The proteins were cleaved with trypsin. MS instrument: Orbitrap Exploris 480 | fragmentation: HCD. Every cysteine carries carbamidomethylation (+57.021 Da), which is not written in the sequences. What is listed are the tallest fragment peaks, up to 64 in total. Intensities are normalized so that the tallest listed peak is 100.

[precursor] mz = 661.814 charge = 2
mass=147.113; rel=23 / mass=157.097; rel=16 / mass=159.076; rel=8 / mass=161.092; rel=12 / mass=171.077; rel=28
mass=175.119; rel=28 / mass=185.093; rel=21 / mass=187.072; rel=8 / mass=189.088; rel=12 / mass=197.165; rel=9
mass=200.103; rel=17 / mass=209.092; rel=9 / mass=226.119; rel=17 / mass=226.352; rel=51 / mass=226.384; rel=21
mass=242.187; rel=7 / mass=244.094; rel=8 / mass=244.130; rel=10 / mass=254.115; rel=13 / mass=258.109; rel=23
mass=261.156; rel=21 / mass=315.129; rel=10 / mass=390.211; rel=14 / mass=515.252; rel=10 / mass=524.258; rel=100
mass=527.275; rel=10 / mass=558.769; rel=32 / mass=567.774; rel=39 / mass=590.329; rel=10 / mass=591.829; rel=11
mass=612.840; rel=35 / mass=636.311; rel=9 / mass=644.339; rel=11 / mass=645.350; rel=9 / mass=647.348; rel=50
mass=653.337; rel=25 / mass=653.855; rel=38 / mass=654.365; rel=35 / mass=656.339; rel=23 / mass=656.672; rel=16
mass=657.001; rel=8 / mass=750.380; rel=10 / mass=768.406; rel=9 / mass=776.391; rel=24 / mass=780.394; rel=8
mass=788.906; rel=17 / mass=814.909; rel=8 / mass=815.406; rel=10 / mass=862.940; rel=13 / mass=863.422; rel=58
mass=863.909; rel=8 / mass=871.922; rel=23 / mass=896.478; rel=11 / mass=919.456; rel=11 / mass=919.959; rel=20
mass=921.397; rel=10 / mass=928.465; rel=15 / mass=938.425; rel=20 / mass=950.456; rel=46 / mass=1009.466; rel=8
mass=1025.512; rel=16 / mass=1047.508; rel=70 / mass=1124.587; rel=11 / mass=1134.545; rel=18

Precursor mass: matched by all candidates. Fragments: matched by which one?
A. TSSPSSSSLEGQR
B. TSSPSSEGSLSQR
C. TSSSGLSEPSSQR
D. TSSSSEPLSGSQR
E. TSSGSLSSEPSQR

B
Tally of matched b and y ions: 9 for A, 12 for B, 7 for C, 8 for D and 7 for E.

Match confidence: 0.99
Assignments: {"y10++": 524.258, "y10": 1047.508, "y8": 863.422, "y6": 647.348, "y9": 950.456, "y11++": 567.774, "y11-H2O++": 558.769, "y1": 175.119, "b2-H2O": 171.077, "y7": 776.391, "b3-H2O": 258.109, "int SP": 185.093, "y11": 1134.545, "int SP-CO": 157.097, "y3": 390.211, "b2": 189.088, "a2": 161.092, "y5": 590.329, "y10-H2O++": 515.252, "int EG-CO": 159.076, "int EG": 187.072}